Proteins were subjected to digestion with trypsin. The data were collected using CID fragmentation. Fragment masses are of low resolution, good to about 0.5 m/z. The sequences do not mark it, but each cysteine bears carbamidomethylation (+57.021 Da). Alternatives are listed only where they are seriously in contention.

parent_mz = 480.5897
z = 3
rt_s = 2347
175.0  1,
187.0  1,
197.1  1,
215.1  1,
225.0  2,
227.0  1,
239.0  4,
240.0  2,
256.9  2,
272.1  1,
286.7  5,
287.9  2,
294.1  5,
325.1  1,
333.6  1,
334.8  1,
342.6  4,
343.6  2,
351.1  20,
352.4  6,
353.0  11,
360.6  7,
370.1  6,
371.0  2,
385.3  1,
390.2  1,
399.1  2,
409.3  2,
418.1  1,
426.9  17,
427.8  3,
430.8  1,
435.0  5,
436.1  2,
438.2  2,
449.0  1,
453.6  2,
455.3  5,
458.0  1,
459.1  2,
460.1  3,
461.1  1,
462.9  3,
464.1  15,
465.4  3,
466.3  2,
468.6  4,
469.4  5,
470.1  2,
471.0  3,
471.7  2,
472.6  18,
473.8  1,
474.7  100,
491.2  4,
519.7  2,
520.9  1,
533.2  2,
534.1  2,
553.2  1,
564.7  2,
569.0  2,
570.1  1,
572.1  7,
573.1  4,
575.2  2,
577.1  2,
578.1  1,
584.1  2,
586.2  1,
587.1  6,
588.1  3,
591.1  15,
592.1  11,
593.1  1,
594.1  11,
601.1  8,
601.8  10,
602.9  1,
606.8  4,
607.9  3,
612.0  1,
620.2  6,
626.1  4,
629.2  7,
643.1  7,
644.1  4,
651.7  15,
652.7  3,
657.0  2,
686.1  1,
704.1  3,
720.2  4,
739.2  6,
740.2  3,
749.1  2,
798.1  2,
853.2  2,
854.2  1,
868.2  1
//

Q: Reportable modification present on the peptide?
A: Modifications to report: none.

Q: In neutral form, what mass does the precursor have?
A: Taking the proton mass 1.00728 off the m/z and then multiplying by 3 gives 1438.747 Da.

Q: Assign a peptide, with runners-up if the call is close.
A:
#1 HTYGQPLAHFLR | 99%

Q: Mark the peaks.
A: 474.7 [p-18^3], 426.9 [y7^2], 651.7 [y11^2], 601.8 [y10^2], 572.1 [y4], 587.1 [b5], 342.6 [b6^2], 491.2 [y8^2], 239.0 [b2], 588.1 [b5 iso1], 853.2 [y7], 569.0 [b5-18], 854.2 [y7 iso1]